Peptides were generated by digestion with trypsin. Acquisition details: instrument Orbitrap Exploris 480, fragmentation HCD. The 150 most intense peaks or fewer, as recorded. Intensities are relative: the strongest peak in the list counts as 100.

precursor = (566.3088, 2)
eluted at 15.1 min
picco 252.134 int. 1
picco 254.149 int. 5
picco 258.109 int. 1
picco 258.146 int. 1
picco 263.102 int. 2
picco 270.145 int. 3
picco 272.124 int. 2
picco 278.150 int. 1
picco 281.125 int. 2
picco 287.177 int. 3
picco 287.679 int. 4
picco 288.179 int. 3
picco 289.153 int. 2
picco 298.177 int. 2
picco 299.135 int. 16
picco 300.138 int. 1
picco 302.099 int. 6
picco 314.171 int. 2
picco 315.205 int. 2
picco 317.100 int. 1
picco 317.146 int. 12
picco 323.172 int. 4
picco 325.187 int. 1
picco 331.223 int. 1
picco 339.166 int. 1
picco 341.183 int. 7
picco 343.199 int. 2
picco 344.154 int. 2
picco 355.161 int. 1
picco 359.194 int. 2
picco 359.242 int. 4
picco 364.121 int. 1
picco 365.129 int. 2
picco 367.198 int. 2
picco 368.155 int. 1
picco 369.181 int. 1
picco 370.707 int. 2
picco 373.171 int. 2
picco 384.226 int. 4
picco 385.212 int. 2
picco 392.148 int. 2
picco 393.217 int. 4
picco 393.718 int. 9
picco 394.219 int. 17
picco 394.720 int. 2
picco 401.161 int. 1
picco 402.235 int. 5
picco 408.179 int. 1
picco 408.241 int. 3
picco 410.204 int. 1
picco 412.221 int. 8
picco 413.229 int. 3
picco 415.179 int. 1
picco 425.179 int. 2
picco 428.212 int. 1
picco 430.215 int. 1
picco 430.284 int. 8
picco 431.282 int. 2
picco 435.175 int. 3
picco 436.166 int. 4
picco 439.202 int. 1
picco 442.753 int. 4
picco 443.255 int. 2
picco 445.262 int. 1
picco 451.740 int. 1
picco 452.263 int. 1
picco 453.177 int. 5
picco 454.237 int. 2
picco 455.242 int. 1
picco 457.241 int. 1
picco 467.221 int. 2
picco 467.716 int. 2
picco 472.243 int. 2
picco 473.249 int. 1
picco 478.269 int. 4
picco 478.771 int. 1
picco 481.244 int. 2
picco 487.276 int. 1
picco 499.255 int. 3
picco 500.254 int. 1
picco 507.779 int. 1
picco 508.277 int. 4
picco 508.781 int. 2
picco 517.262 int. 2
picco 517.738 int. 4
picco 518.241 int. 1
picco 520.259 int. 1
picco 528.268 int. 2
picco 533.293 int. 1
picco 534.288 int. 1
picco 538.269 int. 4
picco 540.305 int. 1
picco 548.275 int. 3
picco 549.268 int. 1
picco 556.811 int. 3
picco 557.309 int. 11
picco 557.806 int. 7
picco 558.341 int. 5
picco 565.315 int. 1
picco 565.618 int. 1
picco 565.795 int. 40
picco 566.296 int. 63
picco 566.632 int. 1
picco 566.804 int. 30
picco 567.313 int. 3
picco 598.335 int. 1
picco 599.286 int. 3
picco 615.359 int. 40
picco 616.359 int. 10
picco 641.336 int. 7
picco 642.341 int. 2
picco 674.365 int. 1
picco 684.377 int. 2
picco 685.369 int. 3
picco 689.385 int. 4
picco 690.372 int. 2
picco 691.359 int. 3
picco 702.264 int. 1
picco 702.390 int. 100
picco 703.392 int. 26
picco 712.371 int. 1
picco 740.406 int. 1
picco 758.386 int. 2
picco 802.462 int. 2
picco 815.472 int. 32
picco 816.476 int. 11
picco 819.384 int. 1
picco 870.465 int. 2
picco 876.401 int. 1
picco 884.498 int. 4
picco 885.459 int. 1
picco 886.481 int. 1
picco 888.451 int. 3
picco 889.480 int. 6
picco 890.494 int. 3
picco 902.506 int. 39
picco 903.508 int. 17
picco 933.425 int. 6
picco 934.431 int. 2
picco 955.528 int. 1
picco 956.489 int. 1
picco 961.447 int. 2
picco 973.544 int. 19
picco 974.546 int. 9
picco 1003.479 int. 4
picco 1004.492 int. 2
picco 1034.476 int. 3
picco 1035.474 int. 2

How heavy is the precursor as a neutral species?
By the relation M = (m/z − 1.00728) × 2, M is 1130.603 Da.

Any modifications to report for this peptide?
None to report.

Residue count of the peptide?
12 amino acid residues.

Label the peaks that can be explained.
702.390 is y7 | 615.359 is y6 | 902.506 is y9 | 815.472 is y8 | 703.392 is y7 iso1 | 973.544 is y10 | 903.508 is y9 iso1 | 299.135 is b4-H2O | 317.146 is b4 | 557.309 is precursor-H2O^2 | 816.476 is y8 iso1 | 616.359 is y6 iso1 | 974.546 is y10 iso1 | 412.221 is b5-H2O | 557.806 is precursor-H2O^2 iso1 | 558.341 is y5 | 384.226 is QAIA internal | 478.269 is y10-H2O^2 | 359.242 is y3 | 884.498 is y9-H2O | 442.753 is y9-H2O^2 | 408.241 is y8^2 | 685.369 is y7-NH3 | 499.255 is b6-H2O | 289.153 is a4 | 517.262 is b6 | 359.194 is ASLS internal | 344.154 is SGQA internal | 443.255 is y9-H2O^2 iso1 | 343.199 is AASL internal | 684.377 is y7-H2O | 487.276 is y10^2 | 478.771 is y10-H2O^2 iso1 | 258.146 is LSG internal | 955.528 is y10-H2O | 598.335 is y6-NH3 | 300.138 is b4-H2O iso1 | 500.254 is b6-H2O iso1

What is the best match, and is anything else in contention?
SAASLSGQAIAR, secure

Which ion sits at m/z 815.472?
What appears at m/z 815.472 is y8, namely the last 8 residues (LSGQAIAR), charge 1+.